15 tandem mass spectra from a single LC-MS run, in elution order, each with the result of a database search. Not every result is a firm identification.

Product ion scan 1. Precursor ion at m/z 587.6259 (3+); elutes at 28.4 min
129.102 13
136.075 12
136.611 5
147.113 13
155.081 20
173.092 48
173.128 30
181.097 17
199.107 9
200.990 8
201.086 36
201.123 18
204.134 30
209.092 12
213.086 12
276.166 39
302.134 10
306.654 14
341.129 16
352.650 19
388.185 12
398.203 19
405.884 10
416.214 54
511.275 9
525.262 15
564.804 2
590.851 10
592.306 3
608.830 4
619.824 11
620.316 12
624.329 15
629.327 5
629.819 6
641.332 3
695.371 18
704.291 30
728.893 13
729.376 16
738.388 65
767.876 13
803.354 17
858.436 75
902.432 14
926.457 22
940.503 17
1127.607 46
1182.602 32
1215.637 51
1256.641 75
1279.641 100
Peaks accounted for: y1 +K (147.113); y5 (525.262); y6 +V (624.329); y7 +A (695.371); y8 +Y (858.436); b3^2 +SEK (173.092); b6 +DPM(ox) (704.291); b6^2 (352.650); b7 +V (803.354); b8 +V (902.432); y1-H2O (129.102); imm Y (136.075)
Candidates: {"SEKDPM(ox)VVYAVSAGYK at M+1": "almost certain, 98%"}
Mods: oxidation on M6; Species: Staphylococcus aureus

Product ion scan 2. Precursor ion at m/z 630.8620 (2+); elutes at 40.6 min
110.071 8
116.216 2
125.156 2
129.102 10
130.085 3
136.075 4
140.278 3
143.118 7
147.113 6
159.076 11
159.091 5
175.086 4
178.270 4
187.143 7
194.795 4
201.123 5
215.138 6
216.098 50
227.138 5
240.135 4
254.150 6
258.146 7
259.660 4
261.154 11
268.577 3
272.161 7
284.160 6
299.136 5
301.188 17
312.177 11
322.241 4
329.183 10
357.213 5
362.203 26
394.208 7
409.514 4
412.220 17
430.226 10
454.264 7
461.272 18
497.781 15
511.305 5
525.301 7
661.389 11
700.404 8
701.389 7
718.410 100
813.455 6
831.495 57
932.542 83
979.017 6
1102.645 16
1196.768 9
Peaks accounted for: y1 +K (147.113); y3 +SQ (362.203); y4 +V (461.272); y6 +TV (661.389); y7 +G (718.410); y8 +I (831.495); y9 +T (932.542); y11 +GL (1102.645); b2 +SA (159.076); b3 +G (216.098); b4 +L (329.183); b5 +T (430.226); b8 +IGT (701.389); y1-H2O (129.102); y1-NH3 (130.085); y2-NH3 (258.146); y7-H2O (700.404); b5-H2O (412.220); b6-H2O (525.301); a4 (301.188); int(LT-CO) (187.143); int(TV) (201.123); int(LT) (215.138); int(GLT-H2O) (254.150); int(GLT) (272.161); int(GTVV) (357.213)
Candidates: {"SAGLTIGTVVSQK": "almost certain, 99%"}
Mods: none; Precursor error: +0.7 ppm

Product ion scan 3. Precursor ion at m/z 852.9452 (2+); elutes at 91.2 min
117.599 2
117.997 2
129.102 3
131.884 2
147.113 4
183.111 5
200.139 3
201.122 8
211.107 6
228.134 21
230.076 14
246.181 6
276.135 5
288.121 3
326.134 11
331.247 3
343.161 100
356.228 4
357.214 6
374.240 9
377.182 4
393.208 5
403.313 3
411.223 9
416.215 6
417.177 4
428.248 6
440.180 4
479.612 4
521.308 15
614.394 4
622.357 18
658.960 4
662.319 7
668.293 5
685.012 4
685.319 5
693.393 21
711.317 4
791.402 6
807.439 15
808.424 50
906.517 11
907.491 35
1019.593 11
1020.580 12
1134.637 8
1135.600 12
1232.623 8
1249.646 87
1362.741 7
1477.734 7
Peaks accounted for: y1 +K (147.113); y2 +V (246.181); y3 +Q (374.240); y4 +F (521.308); y5 +T (622.357); y6 +A (693.393); y7 +N(deam) (808.424); y8 +V (907.491); y9 +L (1020.580); y10 +D (1135.600); y11 +N (1249.646); y12 +I (1362.741); b2 +IN (228.134); b3 +D (343.161); b6 +IND (685.319); y1-H2O (129.102); y3-H2O (356.228); y3-NH3 (357.214); y7-NH3 (791.402); y11-NH3 (1232.623); b2-NH3 (211.107); b3-NH3 (326.134); b6-NH3 (668.293); a2 (200.139); int(ND) (230.076); int(FQ) (276.135); int(N(deam)AT) (288.121); int(TFQ) (377.182)
Candidates: {"INDINDLVN(deam)ATFQVK": "almost certain, 98%"}
Mods: deamidation on N9; Precursor error: +1.7 ppm; Species: Staphylococcus aureus

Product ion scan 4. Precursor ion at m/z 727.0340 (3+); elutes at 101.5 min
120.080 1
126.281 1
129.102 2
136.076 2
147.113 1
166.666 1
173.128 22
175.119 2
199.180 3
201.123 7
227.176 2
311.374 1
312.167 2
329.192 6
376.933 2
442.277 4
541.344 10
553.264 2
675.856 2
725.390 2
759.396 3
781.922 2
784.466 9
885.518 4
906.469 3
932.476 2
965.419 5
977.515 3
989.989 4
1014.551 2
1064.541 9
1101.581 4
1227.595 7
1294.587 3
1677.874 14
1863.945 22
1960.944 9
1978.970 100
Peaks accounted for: no ion series assigned
Candidates: no reliable match

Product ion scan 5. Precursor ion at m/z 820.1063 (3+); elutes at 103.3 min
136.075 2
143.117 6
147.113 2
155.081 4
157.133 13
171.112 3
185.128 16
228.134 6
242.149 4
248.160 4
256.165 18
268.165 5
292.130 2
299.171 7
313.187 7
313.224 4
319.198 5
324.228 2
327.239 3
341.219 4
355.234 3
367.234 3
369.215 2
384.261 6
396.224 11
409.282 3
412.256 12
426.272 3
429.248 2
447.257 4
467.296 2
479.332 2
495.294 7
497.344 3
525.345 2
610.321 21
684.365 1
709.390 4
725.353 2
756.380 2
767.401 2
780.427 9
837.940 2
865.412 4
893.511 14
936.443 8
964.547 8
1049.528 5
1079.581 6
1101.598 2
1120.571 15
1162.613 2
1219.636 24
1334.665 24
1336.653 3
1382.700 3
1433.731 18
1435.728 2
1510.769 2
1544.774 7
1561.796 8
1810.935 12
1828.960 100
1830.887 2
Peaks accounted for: no ion series assigned
Candidates: not identified

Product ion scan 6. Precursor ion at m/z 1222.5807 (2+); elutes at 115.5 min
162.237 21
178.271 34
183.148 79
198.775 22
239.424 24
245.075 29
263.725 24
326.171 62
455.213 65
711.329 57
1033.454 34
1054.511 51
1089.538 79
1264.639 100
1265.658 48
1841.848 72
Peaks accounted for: y6 (711.329); y9 +LTE (1054.511); y11 +PI (1264.639); b3 +PID (326.171); b4 +E (455.213); b10-H2O (1033.454); a2 (183.148); int(DE) (245.075)
Candidates: {"PIDEFTSGGFEPILTESYQADK": "about even, 60%", "another sequence or form": "about even, 40%"}

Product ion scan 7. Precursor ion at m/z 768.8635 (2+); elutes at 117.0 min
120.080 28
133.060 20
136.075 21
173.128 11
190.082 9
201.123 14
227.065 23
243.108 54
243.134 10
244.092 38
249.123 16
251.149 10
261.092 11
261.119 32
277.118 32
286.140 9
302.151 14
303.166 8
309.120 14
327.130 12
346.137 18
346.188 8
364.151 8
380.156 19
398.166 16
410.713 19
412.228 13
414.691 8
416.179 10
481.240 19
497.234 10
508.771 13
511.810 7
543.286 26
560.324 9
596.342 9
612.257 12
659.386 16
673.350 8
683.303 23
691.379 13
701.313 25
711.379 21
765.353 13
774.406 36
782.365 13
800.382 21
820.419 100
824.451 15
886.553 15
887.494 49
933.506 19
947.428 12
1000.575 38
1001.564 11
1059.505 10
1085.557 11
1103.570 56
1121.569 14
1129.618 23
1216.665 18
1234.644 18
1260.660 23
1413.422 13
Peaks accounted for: y1 +N (133.060); y2 +Q (261.119); y10 (1121.569); b5 (416.179); b8 +VDA (701.313); b9 +V (800.382); b10 +F (947.428); y2-H2O (243.108); y2-NH3 (244.092); b4-H2O (327.130); b5-H2O (398.166); b6-H2O (497.234); b7-H2O (612.257); b8-H2O (683.303); b9-H2O (782.365); int(AVD) (286.140); int(FES) (364.151); imm F (120.080)
Candidates: {"EAGSAVDAVFESIQN": "highly likely, 90%"}
Mods: none; Precursor error: +1.4 ppm; Species: Staphylococcus aureus

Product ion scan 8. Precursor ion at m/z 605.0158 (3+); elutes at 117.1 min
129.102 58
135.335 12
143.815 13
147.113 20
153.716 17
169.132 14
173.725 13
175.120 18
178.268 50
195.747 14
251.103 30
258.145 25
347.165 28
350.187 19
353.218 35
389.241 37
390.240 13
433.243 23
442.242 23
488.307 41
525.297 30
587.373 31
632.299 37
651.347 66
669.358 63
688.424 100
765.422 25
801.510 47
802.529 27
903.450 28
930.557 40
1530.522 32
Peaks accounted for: y1 +K (147.113); y3 +LE (389.241); y4 +V (488.307); y5 +V (587.373); y6 +T (688.424); y7 +L (801.510); y8 +E (930.557); b3 +(cam)-VPV (353.218); b5 +AT (525.297); b7 +GS (669.358); y2-H2O (258.145); b7-H2O (651.347); a1 (129.102)
Candidates: {"(cam)-VPVATGSLTELTVVLEK": "more likely than not, 75%", "another sequence or form": "less likely, 25%"}

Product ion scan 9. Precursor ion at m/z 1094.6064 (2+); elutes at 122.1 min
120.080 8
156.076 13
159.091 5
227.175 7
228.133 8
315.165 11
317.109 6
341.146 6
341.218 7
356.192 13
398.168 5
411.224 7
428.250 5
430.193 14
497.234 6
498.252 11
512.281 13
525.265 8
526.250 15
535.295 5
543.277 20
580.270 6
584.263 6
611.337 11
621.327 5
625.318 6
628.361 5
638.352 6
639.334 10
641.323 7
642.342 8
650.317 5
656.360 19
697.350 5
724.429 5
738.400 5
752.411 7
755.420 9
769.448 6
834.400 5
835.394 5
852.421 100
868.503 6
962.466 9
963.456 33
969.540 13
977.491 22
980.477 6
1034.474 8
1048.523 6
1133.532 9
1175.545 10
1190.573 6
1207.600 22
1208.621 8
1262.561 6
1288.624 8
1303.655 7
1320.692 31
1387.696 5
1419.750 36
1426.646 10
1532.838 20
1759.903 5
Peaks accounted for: y1 +H (156.076); y3 +SL (356.192); y5 +GV (512.281); y6 +E (641.323); y8 +PN (852.421); y9 +Q (980.477); y11 +NI (1207.600); y12 +I (1320.692); y13 +V (1419.750); y14 +L (1532.838); b2 +LL (227.175); b5 +DSN (543.277); b6 +L (656.360); b7 +L (769.448); b8 +V (868.503); y8-H2O (834.400); y8-NH3 (835.394); y9-H2O (962.466); y9-NH3 (963.456); y11-NH3 (1190.573); y12-NH3 (1303.655); b4-H2O (411.224); b5-H2O (525.265); b5-NH3 (526.250); b6-H2O (638.352); b6-NH3 (639.334); b7-NH3 (752.411); a6 (628.361); int(NL) (228.133); int(SNL) (315.165); int(DSN) (317.109); int(PNE) (341.146); int(NLL) (341.218); int(PNEG) (398.168); int(SNLL) (428.250); int(LDSN) (430.193); int(PNEGV) (497.234); int(PNEGVS) (584.263)
Candidates: {"LLDSNLLVINIQPNEGVSLH": "almost certain, 99%"}
Mods: none; Precursor error: +3.8 ppm

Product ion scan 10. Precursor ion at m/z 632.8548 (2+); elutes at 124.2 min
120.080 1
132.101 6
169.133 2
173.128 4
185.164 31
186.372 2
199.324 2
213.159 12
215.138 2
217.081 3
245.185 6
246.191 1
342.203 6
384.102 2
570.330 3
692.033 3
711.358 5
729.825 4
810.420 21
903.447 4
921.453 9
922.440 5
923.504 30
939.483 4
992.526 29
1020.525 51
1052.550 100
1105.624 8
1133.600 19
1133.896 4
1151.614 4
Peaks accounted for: y1 +I (132.101); y2 +I (245.185); y6 (711.358); y7 +V (810.420); y8 +I (923.504); y9 +E (1052.550); y10 +V (1151.614); b2 +IV (213.159); b3 +E (342.203); b8 (921.453); b9 +V (1020.525); b10 +I (1133.600); b8-H2O (903.447); a2 (185.164); a9 (992.526); int(ES) (217.081)
Candidates: {"IVEIVEESVII and a sodium ion in place of a proton (+21.982 Da), position not fixed by the fragments": "about even, 45%", "LVEIVEESVII plus a sodium ion in place of a proton (+21.982 Da), site not determined": "about even, 45%"}
Mass alone cannot separate the I and L versions.

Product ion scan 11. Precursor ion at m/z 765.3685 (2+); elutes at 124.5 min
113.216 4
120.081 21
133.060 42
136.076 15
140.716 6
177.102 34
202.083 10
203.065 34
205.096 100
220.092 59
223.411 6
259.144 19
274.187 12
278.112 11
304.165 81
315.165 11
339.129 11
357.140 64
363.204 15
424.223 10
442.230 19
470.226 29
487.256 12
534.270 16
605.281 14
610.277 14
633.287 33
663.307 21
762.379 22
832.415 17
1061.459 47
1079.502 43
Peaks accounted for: y1 +N (133.060); y2 +S (220.092); y6 (610.277); y11 (1079.502); b2 +GF (205.096); b3 +V (304.165); y2-H2O (202.083); y2-NH3 (203.065); y3-H2O (315.165); a2 (177.102); int(YGG) (278.112); int(PGSD) (357.140); int(PGSDI) (470.226); int(PGSDIY) (633.287); imm F (120.081); imm Y (136.076)
Candidates: {"GFVFPGSDIYGGLSN": "highly likely, 90%"}
Mods: none; Precursor error: +1.7 ppm; Species: Staphylococcus aureus

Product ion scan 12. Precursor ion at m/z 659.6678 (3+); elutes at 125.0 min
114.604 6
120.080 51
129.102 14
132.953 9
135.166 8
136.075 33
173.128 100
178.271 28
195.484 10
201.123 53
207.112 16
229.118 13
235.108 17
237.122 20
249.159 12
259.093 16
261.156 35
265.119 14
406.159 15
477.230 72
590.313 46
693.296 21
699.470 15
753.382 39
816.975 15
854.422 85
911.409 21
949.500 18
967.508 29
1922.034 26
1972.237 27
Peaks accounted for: y2 +NK (261.156); y4 +SE (477.230); y5 +I (590.313); y6 +Y (753.382); y7 +T (854.422); y8 +L (967.508); b2 +SI (201.123); b8 (911.409); y1-H2O (129.102); y8-H2O (949.500); a2 (173.128); int(SF-CO) (207.112); int(SF) (235.108); int(TY-CO) (237.122); int(EE) (259.093); int(TY) (265.119); int(FEE) (406.159); imm F (120.080); imm Y (136.075)
Candidates: {"SISFEEFAVLTYISENK": "almost certain, 99%"}
Mods: none; Precursor error: +1.9 ppm

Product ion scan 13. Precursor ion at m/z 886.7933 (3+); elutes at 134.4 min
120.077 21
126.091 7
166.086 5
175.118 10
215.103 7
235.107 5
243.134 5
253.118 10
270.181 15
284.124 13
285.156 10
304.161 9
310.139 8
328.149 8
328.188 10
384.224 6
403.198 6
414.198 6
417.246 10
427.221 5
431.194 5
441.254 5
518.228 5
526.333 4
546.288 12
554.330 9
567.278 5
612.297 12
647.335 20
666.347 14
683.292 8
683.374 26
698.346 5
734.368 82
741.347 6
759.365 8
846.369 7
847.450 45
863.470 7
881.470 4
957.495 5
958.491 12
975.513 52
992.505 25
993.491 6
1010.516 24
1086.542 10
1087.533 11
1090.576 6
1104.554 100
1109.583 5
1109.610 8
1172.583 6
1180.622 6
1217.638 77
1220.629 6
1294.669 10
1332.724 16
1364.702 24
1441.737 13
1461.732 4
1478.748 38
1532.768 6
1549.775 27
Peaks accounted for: y1 +R (175.118); y2 +E (304.161); y3 +I (417.246); y4 +E (546.288); y5 +T (647.335); y6 +S (734.368); y7 +L (847.450); y8 +Q (975.513); y9 +E (1104.554); y10 +L (1217.638); y11 +F (1364.702); y12 +N (1478.748); y13 +A (1549.775); b2 +VK(ac) (270.181); b3 +N (384.224); b5 +GL (554.330); b6 +E (683.374); b8 +PT (881.470); b9 +E (1010.516); b10 +V (1109.583); b11 +A (1180.622); b12 +N (1294.669); b13 +F (1441.737); y8-H2O (957.495); y8-NH3 (958.491); y9-H2O (1086.542); y9-NH3 (1087.533); y12-NH3 (1461.732); y13-NH3 (1532.768); b6-NH3 (666.347); b8-H2O (863.470); b9-H2O (992.505); b9-NH3 (993.491); a5 (526.333); int(LE) (243.134); int(K(ac)N) (285.156); int(EPT-H2O) (310.139); int(EPT) (328.149); int(NGLE) (414.198); int(PTEV) (427.221); int(PTEVAN) (612.297); imm K(ac)-NH3 (126.091)
Candidates: {"VK(ac)NGLEPTEVANFLEQLSTEIER": "more likely than not, 75%", "(ac)-VKNGLEPTEVANFLEQLSTEIER": "less likely, 10%"}
Localization is not certain.

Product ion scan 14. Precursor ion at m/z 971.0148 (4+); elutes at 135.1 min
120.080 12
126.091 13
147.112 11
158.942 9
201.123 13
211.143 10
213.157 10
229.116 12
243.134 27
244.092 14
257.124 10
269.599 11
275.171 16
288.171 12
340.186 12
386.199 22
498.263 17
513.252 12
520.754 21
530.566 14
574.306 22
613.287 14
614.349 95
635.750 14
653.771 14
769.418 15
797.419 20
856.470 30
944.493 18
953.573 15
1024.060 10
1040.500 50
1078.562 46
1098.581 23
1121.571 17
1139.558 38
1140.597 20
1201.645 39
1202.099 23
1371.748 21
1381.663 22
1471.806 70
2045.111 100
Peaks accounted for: y1 +K (147.112); y2 +Q (275.171); y5 +PLE (614.349); y7 +EL (856.470); y12 (1471.806); y17 (2045.111); y23^2 (1371.748); b6 (498.263); b7 +D (613.287); b9 +LA (797.419); b11 +NE (1040.500); b11^2 (520.754); b12 +V (1139.558); y3-H2O (386.199); y18-NH3^2 (1078.562); b12-H2O (1121.571); a9 (769.418); int(DL-CO) (201.123); int(PL) (211.143); int(VL) (213.157); int(DL) (229.116); int(LE) (243.134); int(NE) (244.092); int(ELP) (340.186); imm F (120.080)
Candidates: {"(ac)-GGKGGVDLANEVLEVIDQPNSFKPLYELELPLEQK": "less likely, 25%", "GGK(ac)GGVDLANEVLEVIDQPNSFKPLYELELPLEQK": "less likely, 5%", "another sequence or form": "more likely than not, 70%"}
Localization is not certain.

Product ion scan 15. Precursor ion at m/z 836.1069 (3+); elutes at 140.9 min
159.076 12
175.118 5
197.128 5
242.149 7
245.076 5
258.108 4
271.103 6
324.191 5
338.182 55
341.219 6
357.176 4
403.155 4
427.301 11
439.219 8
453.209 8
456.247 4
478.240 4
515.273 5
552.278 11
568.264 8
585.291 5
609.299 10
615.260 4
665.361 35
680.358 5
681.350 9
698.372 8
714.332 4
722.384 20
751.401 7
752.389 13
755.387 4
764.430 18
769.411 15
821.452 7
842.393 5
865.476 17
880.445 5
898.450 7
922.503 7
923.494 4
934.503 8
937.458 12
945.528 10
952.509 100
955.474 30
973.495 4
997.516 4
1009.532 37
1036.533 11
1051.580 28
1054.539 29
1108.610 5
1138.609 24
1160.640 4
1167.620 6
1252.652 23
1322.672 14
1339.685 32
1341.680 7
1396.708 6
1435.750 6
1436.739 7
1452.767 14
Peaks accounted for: no ion series assigned
Candidates: none found

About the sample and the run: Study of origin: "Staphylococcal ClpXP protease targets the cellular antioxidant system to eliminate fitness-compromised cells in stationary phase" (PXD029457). Sample species: Staphylococcus aureus. The digestion used trypsin. Mass spectrometer used: Orbitrap Fusion Lumos.